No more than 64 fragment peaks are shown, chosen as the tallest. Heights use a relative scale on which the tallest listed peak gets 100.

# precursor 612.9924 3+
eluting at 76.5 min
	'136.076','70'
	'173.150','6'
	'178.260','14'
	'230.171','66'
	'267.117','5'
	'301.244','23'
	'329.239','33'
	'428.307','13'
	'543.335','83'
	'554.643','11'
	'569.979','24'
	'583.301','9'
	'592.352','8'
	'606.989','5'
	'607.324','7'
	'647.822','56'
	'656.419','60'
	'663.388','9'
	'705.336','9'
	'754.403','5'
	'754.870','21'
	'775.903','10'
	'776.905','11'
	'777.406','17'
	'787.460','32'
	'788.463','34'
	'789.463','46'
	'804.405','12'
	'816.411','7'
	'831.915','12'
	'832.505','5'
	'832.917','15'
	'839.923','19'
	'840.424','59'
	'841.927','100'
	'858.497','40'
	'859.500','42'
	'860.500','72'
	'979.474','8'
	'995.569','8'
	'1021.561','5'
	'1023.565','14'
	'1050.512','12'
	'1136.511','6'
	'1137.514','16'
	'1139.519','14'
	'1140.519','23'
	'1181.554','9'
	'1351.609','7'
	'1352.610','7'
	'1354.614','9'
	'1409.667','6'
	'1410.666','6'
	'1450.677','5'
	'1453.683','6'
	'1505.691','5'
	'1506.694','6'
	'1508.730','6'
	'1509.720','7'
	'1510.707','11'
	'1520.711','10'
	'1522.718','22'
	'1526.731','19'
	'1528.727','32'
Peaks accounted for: nothing assigned
Call: unidentified

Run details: Species of origin: Cricetulus griseus. Sample conditions: tmt channels: CHO-K1-IgG cells, CHL-YN-IgG cells, lung tissue (triplicates); fraction: 24. Peptides were generated by digestion with trypsin. The spectra come from Orbitrap Fusion Lumos, and fragmentation was by HCD.